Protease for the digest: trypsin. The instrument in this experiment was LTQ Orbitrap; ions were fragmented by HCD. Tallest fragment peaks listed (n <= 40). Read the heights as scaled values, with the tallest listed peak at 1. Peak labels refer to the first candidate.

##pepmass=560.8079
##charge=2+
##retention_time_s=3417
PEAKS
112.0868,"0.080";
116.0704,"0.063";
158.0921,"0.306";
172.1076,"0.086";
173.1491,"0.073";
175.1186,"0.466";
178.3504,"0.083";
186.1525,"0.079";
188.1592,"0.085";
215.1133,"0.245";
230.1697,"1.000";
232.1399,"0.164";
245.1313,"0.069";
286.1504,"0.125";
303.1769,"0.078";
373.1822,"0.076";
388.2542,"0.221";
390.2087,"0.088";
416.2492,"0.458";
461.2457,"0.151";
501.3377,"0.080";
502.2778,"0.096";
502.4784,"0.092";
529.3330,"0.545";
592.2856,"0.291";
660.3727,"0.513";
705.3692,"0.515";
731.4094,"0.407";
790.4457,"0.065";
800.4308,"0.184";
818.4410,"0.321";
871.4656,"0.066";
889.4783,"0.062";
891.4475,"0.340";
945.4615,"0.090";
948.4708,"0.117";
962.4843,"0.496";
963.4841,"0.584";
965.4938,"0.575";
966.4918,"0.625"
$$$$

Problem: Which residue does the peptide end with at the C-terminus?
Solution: Arginine, symbol R.

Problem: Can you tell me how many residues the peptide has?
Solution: 8 amino acid residues.

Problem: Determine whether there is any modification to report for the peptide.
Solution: Yes. To be listed: a TMT 6/10/11-plex tag on the N-terminus.

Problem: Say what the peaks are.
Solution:
175.1186 → y1
232.1399 → y2
303.1769 → y3
390.2087 → y4
461.2457 → y5
592.2856 → y6
705.3692 → y7
416.2492 → b1
529.3330 → b2
660.3727 → b3
731.4094 → b4
818.4410 → b5
889.4783 → b6
158.0921 → y1-NH3
215.1133 → y2-NH3
286.1504 → y3-NH3
373.1822 → y4-NH3
800.4308 → b5-H2O
871.4656 → b6-H2O
388.2542 → a1
501.3377 → a2
790.4457 → a5
245.1313 → int LM
112.0868 → imm. R-NH3
230.1697 → whole tag

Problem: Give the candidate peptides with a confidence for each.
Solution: [+229.1629]-WLMASAGR (confident, 99%)

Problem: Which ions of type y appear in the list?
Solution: y1, y2, y3, y4, y5, y6 and y7.

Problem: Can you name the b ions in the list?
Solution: b1, b2, b3, b4, b5 and b6.